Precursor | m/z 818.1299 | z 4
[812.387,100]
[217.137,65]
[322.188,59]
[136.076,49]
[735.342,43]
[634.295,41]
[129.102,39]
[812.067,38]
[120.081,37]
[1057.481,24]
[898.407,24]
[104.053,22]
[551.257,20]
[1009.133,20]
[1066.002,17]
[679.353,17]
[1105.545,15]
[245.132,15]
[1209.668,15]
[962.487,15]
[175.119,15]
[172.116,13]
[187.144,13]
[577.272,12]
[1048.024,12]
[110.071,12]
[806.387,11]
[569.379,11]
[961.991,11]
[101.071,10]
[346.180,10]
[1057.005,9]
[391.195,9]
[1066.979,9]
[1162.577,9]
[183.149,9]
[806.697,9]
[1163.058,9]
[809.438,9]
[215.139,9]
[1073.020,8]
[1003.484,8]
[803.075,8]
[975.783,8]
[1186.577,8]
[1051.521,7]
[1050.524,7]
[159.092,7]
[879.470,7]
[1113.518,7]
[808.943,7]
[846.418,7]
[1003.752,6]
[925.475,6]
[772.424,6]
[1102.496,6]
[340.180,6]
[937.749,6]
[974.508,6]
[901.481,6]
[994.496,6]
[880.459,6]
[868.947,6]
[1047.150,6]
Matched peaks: 175.119 is y1 +R, 391.195 is y3 +TD, 577.272 is y4 +W, 634.295 is y5 +G, 735.342 is y6 +T, 898.407 is y7 +Y, 1102.496 is y9 +GF, 937.749 is y23^3, 1009.133 is y25^3 +TL, 245.132 is b2 +MI, 346.180 is b3 +T, 217.137 is a2, 101.071 is Imm-Q, 104.053 is Imm-M, 120.081 is Imm-F, 136.076 is Imm-Y, 159.092 is Imm-W
Plausible peptides: {"MITLNTAQEMRKYLEDDDGFYTGWTDR": "very likely, 90%"}
PTMs: none
Theoretical neutral mass: 3268.4805 Da
Mass error: +3.0 ppm
Share of listed intensity explained: 37%
Measured neutral mass: 3268.490 Da
Residues whose order the peaks leave open: M1-I2, N5-D18, G19-F20, T25-D26

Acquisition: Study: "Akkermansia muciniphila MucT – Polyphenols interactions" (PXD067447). This sample is of Akkermansia muciniphila ATCC BAA-835 origin. The proteins underwent trypsin digestion. The spectra come from Orbitrap Exploris 480, and fragmentation was by HCD.